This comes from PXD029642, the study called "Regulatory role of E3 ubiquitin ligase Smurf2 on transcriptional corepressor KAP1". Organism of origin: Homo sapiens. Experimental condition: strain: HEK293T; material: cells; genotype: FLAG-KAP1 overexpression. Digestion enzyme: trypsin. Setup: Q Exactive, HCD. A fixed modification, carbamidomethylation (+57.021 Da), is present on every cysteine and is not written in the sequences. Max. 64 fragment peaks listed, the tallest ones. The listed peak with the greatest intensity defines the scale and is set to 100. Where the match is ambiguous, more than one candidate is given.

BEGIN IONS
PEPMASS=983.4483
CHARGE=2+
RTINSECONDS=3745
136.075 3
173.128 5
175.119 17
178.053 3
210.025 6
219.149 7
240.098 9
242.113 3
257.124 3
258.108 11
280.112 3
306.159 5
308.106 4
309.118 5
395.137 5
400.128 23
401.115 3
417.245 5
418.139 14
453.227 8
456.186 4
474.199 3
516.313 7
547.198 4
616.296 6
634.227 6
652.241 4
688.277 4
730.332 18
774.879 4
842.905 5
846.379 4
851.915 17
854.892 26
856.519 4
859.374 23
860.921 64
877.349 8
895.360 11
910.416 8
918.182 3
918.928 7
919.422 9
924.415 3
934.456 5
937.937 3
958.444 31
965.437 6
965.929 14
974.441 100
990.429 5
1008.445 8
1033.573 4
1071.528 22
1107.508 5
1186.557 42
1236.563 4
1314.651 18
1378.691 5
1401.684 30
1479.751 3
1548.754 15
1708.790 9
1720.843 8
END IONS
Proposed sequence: Q[Deamidated]QCFSKDIVENYFMR
ID confidence: 95%
Could also be: n/a
Modified residues: deamidation on Q1; Elemental formula: C86H128N22O27S2; Precursor error: +3.0 ppm; Matched intensity: 73%; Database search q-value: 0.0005; From protein: Transcription intermediary factor 1-beta (TRIM28, Q13263); Location: 122-136; Species: Homo sapiens; Observed mass: 1964.882 Da; Residues whose order the peaks leave open: none
What each peak is: {"175.119": "y1", "306.159": "y2", "453.227": "y3", "616.296": "y4", "730.332": "y5", "859.374": "y6", "958.444": "y7", "1071.528": "y8", "1186.557": "y9", "1314.651": "y10", "1401.684": "y11", "1548.754": "y12", "774.879": "y12++", "1708.790": "y13", "854.892": "y13++", "918.928": "y14++", "258.108": "b2", "418.139": "b3", "652.241": "b5", "895.360": "b7", "1008.445": "b8", "1107.508": "b9", "1236.563": "b10", "846.379": "y13-NH3++", "910.416": "y14-NH3++", "240.098": "b2-H2O", "400.128": "b3-H2O", "401.115": "b3-NH3", "547.198": "b4-H2O", "634.227": "b5-H2O", "877.349": "b7-H2O", "990.429": "b8-H2O", "974.441": "parent-H2O++", "280.112": "internal CF-CO", "308.106": "internal CF", "395.137": "internal CFS", "136.075": "imm Y", "919.422": "y14++ isotope"}